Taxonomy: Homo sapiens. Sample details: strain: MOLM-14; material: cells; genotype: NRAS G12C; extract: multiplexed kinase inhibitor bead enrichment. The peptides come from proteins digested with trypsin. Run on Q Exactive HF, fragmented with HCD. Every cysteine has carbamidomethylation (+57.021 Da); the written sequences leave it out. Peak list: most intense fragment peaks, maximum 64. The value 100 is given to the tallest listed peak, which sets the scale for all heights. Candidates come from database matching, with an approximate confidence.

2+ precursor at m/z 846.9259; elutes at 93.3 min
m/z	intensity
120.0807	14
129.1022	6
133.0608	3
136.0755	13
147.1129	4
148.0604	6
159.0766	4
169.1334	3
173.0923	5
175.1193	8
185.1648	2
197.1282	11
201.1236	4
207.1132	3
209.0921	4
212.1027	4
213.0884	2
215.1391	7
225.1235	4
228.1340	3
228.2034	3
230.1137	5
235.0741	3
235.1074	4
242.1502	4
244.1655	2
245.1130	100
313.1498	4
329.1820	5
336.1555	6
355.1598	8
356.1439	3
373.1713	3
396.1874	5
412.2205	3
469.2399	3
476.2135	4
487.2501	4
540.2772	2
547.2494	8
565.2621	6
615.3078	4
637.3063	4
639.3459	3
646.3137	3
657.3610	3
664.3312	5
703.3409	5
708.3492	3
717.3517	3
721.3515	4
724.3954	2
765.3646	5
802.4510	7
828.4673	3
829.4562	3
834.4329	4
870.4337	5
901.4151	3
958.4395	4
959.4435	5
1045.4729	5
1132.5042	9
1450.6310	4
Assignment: TAYASAVGIGTTQVQPE
Estimated confidence: high, 99%
Also possible: -
Mods: none; Molecular formula: C73H117N19O27; Error: +0.4 ppm; Intensity explained: 54%; Bond coverage: 9 of 16; Precursor neutral mass: 1691.837 Da; Peptide ends: one end was not made by the enzyme
What each peak is:
y1: 148.0604
y2: 245.1130
y3: 373.1713
b2: 173.0923
b3: 336.1555
b6: 565.2621
b7: 664.3312
b8: 721.3515
b9: 834.4329
y3-18: 355.1598
y3-17: 356.1439
b5-18: 476.2135
b6-18: 547.2494
b7-18: 646.3137
b8-18: 703.3409
internal-AS: 159.0766
internal-AY-28: 207.1132
internal-TQ-18: 212.1027
internal-QV: 228.1340
internal-TQ: 230.1137
internal-AY: 235.1074
internal-TQV: 329.1820
Imm-Y: 136.0755